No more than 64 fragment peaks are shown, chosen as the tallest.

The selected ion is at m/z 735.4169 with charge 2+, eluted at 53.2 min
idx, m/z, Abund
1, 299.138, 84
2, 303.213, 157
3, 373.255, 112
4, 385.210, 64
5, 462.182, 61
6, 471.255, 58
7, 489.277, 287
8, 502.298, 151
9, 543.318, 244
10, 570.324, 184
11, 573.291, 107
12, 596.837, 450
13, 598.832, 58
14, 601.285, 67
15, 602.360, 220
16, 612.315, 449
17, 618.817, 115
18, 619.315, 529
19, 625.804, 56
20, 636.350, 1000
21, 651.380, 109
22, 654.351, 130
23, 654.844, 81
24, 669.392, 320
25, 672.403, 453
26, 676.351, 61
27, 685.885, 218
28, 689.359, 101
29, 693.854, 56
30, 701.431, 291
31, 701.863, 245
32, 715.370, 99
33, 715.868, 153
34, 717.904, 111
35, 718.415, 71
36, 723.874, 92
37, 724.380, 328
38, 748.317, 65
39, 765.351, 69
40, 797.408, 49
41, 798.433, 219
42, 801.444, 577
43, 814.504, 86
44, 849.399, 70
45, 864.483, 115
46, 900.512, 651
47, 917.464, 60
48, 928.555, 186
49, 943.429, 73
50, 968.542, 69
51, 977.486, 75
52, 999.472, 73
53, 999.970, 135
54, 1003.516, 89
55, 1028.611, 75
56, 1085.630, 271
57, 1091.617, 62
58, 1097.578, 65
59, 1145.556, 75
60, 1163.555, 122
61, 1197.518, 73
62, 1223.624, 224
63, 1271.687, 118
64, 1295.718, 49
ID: VVGEGKVQ(deam)GLEVVR 0.99
Modifications: deamidation on Q8
Neutral mass: 1468.819 Da
Marked peaks: 373.255 is y3; 385.210 is b4; 502.298 is y4; 543.318 is y10²⁺; 570.324 is b6; 598.832 is b12²⁺; 636.350 is y12²⁺; 651.380 is b7-H2O; 669.392 is b7; 672.403 is y6; 685.885 is y13²⁺; 798.433 is b8; 801.444 is y7; 900.512 is y8; 968.542 is b10; 1028.611 is y9; 1085.630 is y10; 1097.578 is b11; 1271.687 is y12; 1295.718 is b13

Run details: Protein cleavage by trypsin. Tandem mass spectra were obtained on LTQ Orbitrap Velos by means of CID fragmentation.